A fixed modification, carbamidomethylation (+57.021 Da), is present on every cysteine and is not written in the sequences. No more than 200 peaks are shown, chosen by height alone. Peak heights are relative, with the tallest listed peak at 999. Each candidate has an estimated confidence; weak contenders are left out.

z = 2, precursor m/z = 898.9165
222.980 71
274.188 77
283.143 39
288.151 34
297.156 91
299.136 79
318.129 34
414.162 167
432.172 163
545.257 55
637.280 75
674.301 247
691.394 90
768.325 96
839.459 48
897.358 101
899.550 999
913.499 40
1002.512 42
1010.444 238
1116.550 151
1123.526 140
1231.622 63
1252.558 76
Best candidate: (carb)-ATTDLEILEMCAGAMK
Certainty: weak
Annotation: y6 at 637.28, y7 at 768.33, y9 at 1010.44, y10 at 1123.53, y11 at 1252.56, b4 at 432.17, b5 at 545.26, b6 at 674.30, b3-H2O at 299.14, b4-H2O at 414.16, internal TTD at 318.13

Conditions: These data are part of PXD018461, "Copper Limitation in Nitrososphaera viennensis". The sample analysed here came from Nitrososphaera viennensis EN76. Recorded for this sample: strain: EN76; material: cells; treatment: copper limitation (TETA chelator); time: 13 days; extract: TRIzol protein extract. Proteolytic enzyme: trypsin. The instrument in this experiment was Q Exactive Plus. Fragment peaks have been charge-reduced to 1+ wherever their charge could be determined.